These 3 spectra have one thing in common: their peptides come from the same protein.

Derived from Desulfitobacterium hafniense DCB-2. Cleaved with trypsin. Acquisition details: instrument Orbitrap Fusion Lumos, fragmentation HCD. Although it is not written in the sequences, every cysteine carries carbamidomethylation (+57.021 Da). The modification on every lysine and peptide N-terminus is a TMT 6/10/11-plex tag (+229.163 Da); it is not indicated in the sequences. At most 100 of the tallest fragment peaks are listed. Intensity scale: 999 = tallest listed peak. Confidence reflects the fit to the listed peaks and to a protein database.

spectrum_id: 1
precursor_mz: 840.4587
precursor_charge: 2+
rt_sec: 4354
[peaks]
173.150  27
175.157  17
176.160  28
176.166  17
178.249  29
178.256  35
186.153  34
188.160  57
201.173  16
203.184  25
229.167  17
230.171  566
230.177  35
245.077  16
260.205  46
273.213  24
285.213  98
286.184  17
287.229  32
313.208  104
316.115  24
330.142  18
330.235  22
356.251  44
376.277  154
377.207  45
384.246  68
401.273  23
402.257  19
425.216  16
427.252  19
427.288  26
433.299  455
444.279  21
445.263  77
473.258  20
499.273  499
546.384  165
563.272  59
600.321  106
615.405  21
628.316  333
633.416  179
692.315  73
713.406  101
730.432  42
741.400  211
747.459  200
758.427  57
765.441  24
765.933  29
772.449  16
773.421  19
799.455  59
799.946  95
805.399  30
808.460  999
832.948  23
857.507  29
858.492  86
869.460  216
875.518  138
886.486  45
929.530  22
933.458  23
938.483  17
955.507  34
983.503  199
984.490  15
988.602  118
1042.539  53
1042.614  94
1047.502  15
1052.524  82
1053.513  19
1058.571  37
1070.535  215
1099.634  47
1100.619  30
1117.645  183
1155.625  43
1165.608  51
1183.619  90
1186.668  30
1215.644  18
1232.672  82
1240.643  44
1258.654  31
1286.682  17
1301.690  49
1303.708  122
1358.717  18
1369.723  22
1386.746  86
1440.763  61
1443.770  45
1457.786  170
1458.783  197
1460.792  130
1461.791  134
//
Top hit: M[+15.9949]ADELQNSIGK
How sure: confident, 99%
Annotated peaks: 808.460 is precursor-CH4SO++; 230.171 is tag ion; 499.273 is b3-CH4SO; 433.299 is y2; 628.316 is b4-CH4SO; 869.460 is b6-CH4SO; 1070.535 is b8-CH4SO; 741.400 is b5-CH4SO; 747.459 is y5; 983.503 is b7-CH4SO; 1117.645 is y8; 633.416 is y4; 546.384 is y3; 376.277 is y1; 875.518 is y6; 1303.708 is y10; 988.602 is y7; 1183.619 is b9-CH4SO; 858.492 is y6-NH3; 1232.672 is y9; 692.315 is b4; 384.246 is b2-CH4SO; 563.272 is b3; 1099.634 is y8-H2O; 377.207 is b1; 1240.643 is b10-CH4SO; 730.432 is y5-NH3; 1100.619 is y8-NH3; 805.399 is b5; 857.507 is y6-H2O; 316.115 is ADE internal; 933.458 is b6; 615.405 is y4-H2O; 330.142 is QNS internal; 1215.644 is y9-NH3; 1286.682 is y10-NH3; 1047.502 is b7

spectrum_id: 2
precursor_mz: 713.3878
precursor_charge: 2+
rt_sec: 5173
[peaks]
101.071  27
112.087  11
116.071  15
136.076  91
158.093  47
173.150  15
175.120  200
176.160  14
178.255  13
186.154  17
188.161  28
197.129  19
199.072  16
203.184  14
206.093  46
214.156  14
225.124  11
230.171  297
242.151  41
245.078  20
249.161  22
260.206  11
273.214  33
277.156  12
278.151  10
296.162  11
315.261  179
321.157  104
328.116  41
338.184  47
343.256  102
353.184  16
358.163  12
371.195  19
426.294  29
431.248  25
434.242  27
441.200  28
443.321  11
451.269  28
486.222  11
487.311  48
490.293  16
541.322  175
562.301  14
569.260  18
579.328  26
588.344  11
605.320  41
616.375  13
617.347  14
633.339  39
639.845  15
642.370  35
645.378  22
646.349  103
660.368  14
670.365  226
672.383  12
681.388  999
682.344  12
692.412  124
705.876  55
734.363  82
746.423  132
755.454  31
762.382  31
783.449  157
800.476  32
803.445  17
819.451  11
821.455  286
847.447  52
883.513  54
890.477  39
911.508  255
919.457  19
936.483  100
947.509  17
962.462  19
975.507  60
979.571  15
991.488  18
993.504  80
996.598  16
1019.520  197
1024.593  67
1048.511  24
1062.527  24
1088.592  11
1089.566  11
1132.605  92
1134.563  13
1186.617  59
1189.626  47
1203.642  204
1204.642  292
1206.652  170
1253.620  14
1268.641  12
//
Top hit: LM[+15.9949]DELQIYR
How sure: confident, 99%
Annotated peaks: 681.388 is precursor-CH4SO++; 230.171 is tag ion; 821.455 is y6; 911.508 is b6-CH4SO; 670.365 is b4-CH4SO; 175.120 is y1; 1019.520 is y8-CH4SO; 315.261 is a1; 541.322 is b3-CH4SO; 783.449 is b5-CH4SO; 692.412 is y5; 321.157 is y2-NH3; 343.256 is b1; 936.483 is y7; 136.076 is imm Y; 734.363 is b4; 1024.593 is b7-CH4SO; 975.507 is b6; 847.447 is b5; 158.093 is y1-NH3; 338.184 is y2; 605.320 is b3; 426.294 is b2-CH4SO; 451.269 is y3; 101.071 is imm Q; 434.242 is y3-NH3; 579.328 is y4; 371.195 is ELQ internal; 919.457 is y7-NH3; 947.509 is a6; 803.445 is y6-H2O; 353.184 is ELQ-H2O internal; 490.293 is b2; 562.301 is y4-NH3; 358.163 is DEL internal; 112.087 is imm R-NH3; 1088.592 is b7; 819.451 is a5; 486.222 is DELQ internal

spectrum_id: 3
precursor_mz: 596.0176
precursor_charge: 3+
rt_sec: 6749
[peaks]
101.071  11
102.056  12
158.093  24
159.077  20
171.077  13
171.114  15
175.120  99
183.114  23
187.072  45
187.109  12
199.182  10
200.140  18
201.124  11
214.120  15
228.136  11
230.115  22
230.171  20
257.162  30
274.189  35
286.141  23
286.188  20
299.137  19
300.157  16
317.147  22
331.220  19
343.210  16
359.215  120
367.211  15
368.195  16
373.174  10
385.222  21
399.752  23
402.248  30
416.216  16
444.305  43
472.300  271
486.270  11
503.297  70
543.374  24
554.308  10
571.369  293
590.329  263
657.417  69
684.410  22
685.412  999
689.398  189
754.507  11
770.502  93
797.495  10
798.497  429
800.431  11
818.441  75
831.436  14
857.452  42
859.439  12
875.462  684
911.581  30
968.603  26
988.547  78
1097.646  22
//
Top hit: EIVNLIGEVSTQVR
How sure: confident, 99%
Annotated peaks: 685.412 is b4; 875.462 is y8; 798.497 is b5; 571.369 is b3; 472.300 is b2; 590.329 is y5; 689.398 is y6; 359.215 is b1; 175.120 is y1; 770.502 is a5; 988.547 is y9; 818.441 is y7; 503.297 is y4; 657.417 is a4; 187.072 is GE internal; 444.305 is a2; 857.452 is y8-H2O; 274.189 is y2; 402.248 is y3; 257.162 is y2-NH3; 911.581 is b6; 968.603 is b7; 543.374 is a3; 158.093 is y1-NH3; 286.141 is GEV internal; 317.147 is STQ internal; 230.115 is TQ internal; 1097.646 is b8; 385.222 is y3-NH3; 230.171 is tag ion; 159.077 is GE-CO internal; 299.137 is STQ-H2O internal; 331.220 is a1; 200.140 is NL-CO internal; 416.216 is VSTQ internal; 300.157 is IGE internal; 171.114 is IG internal; 214.120 is VN internal; 187.109 is VS internal; 102.056 is imm E; 101.071 is imm Q; 228.136 is NL internal; 486.270 is y4-NH3; 800.431 is y7-H2O; 373.174 is GEVS internal

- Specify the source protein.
  Methyl-accepting chemotaxis sensory transducer (Dhaf_1373, B8G2B1).

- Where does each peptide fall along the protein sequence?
  LMDELQIYR (119-127), EIVNLIGEVSTQVR (484-497), MADELQNSIGK (558-568).

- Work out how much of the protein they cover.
  6% of the protein: 34 of 571 residues.